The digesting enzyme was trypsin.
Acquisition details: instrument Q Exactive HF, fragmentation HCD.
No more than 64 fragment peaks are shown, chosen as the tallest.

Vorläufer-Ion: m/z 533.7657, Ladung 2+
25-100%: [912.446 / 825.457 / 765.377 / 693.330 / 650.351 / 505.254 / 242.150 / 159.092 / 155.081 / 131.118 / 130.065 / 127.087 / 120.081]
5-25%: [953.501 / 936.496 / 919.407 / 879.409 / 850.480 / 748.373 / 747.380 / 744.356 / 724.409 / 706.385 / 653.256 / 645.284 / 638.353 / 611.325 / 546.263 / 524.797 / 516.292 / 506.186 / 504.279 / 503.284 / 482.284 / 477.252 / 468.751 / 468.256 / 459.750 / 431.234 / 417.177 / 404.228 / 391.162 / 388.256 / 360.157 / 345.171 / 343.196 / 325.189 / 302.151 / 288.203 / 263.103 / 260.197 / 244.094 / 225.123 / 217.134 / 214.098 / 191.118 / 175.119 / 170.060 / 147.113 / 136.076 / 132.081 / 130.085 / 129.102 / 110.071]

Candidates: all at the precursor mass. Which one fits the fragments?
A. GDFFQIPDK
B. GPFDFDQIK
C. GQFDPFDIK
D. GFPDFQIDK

Selected: B, GPFDFDQIK. Matched b and y ion counts: 2 for A, 11 for B, 3 for C and 7 for D.

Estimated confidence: confident
Ions assigned:
m/z 120.081: imm F
m/z 127.087: a2
m/z 129.102: y1-H2O
m/z 130.085: y1-NH3
m/z 147.113: y1
m/z 155.081: b2
m/z 242.150: int QI
m/z 244.094: int DQ
m/z 260.197: y2
m/z 263.103: int FD
m/z 302.151: b3
m/z 360.157: int PFD
m/z 388.256: y3
m/z 391.162: int FDQ
m/z 417.177: b4
m/z 503.284: y4
m/z 505.254: y8 2+
m/z 506.186: int DFDQ
m/z 650.351: y5
m/z 765.377: y6
m/z 912.446: y7
Likely also present: WWFDQQR (2+), giving y1 175.119, y3 431.234, y4 546.263, y5 693.330, y6 879.409